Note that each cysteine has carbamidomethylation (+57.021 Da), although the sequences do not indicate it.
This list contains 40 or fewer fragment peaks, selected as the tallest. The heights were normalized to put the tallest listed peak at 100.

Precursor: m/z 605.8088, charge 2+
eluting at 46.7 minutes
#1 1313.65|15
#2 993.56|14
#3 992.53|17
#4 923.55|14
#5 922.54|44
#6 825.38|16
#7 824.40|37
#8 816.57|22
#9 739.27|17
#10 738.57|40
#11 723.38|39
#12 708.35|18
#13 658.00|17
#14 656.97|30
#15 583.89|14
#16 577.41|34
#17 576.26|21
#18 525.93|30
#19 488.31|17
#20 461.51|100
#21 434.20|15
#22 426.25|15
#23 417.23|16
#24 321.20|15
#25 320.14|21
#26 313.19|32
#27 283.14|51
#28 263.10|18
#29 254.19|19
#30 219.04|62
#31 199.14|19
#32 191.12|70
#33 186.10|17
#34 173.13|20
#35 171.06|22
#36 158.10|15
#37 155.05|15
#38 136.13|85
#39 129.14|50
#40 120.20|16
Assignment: AFAPTFAASAEK
Confidence in the match: near certain
Mods: none
Chemical formula: C56H83N13O17
Bond coverage: 6 of 11
From protein: Thioredoxin (trx, A0QX15)
Assignments:
#1 1313.65|15 ?
#2 993.56|14 y10 iso1
#3 992.53|17 y10
#4 923.55|14 ?
#5 922.54|44 ?
#6 825.38|16 y8 iso1
#7 824.40|37 y8
#8 816.57|22 ?
#9 739.27|17 ?
#10 738.57|40 ?
#11 723.38|39 y7
#12 708.35|18 ?
#13 658.00|17 ?
#14 656.97|30 ?
#15 583.89|14 ?
#16 577.41|34 ?
#17 576.26|21 y6
#18 525.93|30 ?
#19 488.31|17 b5
#20 461.51|100 y9^2
#21 434.20|15 y4
#22 426.25|15 ?
#23 417.23|16 y4-NH3
#24 321.20|15 ?
#25 320.14|21 ?
#26 313.19|32 ?
#27 283.14|51 ?
#28 263.10|18 ?
#29 254.19|19 ?
#30 219.04|62 b2
#31 199.14|19 ?
#32 191.12|70 a2
#33 186.10|17 ?
#34 173.13|20 ?
#35 171.06|22 ?
#36 158.10|15 ?
#37 155.05|15 ?
#38 136.13|85 ?
#39 129.14|50 y1-H2O
#40 120.20|16 F immonium

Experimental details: The material is from Mycolicibacterium smegmatis. The enzyme used for digestion was trypsin. Source instrument: Orbitrap Fusion. Low-resolution MS/MS; allow 0.5 m/z on fragment masses.